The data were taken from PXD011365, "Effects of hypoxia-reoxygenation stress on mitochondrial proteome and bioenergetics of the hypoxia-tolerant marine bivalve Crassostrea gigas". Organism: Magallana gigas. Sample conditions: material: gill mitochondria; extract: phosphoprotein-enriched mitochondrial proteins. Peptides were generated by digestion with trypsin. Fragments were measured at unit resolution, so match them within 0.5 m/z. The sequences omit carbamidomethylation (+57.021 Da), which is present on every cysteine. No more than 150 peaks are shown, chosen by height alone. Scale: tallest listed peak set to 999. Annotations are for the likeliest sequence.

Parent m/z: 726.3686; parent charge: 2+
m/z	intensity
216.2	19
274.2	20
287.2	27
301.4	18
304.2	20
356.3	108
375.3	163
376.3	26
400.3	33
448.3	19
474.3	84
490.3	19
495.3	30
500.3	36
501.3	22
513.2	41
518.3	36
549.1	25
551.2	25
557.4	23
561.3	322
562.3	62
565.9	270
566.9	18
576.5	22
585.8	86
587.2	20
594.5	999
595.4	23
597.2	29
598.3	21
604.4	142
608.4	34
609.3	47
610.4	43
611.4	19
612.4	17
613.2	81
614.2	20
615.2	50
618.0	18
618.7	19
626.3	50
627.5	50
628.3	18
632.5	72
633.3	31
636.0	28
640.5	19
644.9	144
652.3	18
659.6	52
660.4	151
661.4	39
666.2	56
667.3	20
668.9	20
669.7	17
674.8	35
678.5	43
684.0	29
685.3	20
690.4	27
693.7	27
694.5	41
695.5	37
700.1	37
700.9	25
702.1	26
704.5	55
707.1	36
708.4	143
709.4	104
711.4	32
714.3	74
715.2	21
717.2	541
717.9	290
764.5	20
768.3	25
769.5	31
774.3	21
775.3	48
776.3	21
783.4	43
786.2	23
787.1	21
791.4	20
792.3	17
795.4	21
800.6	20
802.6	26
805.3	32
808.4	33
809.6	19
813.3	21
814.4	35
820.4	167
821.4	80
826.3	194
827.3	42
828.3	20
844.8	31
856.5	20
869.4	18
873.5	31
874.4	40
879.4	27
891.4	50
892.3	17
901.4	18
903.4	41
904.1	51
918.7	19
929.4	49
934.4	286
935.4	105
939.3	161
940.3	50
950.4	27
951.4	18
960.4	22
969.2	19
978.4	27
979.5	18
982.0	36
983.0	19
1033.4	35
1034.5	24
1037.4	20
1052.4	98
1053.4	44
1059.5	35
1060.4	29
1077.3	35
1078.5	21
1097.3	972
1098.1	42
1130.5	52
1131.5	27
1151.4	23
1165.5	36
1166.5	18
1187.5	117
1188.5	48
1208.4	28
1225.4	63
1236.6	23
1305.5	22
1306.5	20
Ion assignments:
y2: 274.2
y3: 375.3
y4: 474.3
y5: 561.3
y6: 660.4
y7: 820.4
y8: 934.4
y10: 1130.5
y10++: 565.9
y11: 1187.5
y11++: 594.5
y12++: 644.9
b5: 518.3
b8: 891.4
b9: 978.4
b5-H2O: 500.3
b6-NH3: 615.2
b7-H2O: 774.3
b7-NH3: 775.3
b8-NH3: 874.4
b9-H2O: 960.4
b10-H2O: 1059.5
a6: 604.4
precursor-H2O++: 717.2
y3 M+1: 376.3
y5 M+1: 562.3
y6 M+1: 661.4
b7-NH3 M+1: 776.3
y7 M+1: 821.4
b8 M+1: 892.3
y8 M+1: 935.4
b9 M+1: 979.5
b10-H2O M+1: 1060.4
y10 M+1: 1131.5
y11 M+1: 1188.5
Likeliest peptide: YTGPVNCVSVTVR (prob. 0.99)
Calculated mass: 1450.7238 Da | Precursor error: -0.8 ppm | Intensity explained: 45% | Cleavages seen: 10 of 12 | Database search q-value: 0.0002 | Measured neutral mass: 1450.723 Da